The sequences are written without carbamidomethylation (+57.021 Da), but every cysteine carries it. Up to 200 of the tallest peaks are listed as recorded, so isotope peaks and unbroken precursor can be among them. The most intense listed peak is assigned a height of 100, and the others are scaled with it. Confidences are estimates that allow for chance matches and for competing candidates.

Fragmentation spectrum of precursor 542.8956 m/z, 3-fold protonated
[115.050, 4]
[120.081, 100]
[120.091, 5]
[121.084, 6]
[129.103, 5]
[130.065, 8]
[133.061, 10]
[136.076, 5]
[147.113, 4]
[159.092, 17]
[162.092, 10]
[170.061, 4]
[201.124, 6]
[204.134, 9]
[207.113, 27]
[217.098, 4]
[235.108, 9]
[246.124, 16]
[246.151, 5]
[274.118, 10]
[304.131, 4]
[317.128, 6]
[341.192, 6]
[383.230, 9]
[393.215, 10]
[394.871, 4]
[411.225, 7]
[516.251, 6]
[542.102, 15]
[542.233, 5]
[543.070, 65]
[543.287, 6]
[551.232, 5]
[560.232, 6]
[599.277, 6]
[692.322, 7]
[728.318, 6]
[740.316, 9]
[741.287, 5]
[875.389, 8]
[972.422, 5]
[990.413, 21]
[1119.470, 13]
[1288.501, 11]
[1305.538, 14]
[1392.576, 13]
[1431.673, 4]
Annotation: y1 +K at 147.113 | y2 +G at 204.134 | y3 +H at 341.192 | y5 +EE at 599.277 | y6 +E at 728.318 | y7 +F at 875.389 | y8 +D at 990.413 | y9 +E at 1119.470 | y9²⁺ at 560.232 | y10 +W at 1305.538 | y11 +S at 1392.576 | y12²⁺ +S at 740.316 | b2 +FS at 235.108 | y1-H2O at 129.103 | y8-H2O at 972.422 | y9-H2O²⁺ at 551.232 | y10-NH3 at 1288.501 | b2-H2O at 217.098 | b3-H2O at 304.131 | a2 at 207.113 | internal SW-CO at 246.124 | internal SW at 274.118 | Imm-F at 120.081 | Imm-W at 159.092 | Imm-F isotope at 121.084
Peptide call: FSSWEDFEEEHGK (confident, 99%)
Mods: none; Molecular formula: C73H95N17O26; Mass error: +1.0 ppm; Bond coverage: 11 of 12; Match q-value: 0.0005; Species: Homo sapiens; Measured neutral mass: 1625.665 Da

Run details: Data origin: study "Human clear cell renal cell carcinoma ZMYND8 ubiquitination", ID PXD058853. This sample is of Homo sapiens origin. Sample conditions: strain: HEK293T; material: cell lysate immunoprecipitate; genotype: overexpression of tagged ZMYND8, ubiquitin and SPOP. Proteins were digested with trypsin. Run on LTQ Orbitrap Elite. Fragment peaks have been charge-reduced to 1+ wherever their charge could be determined.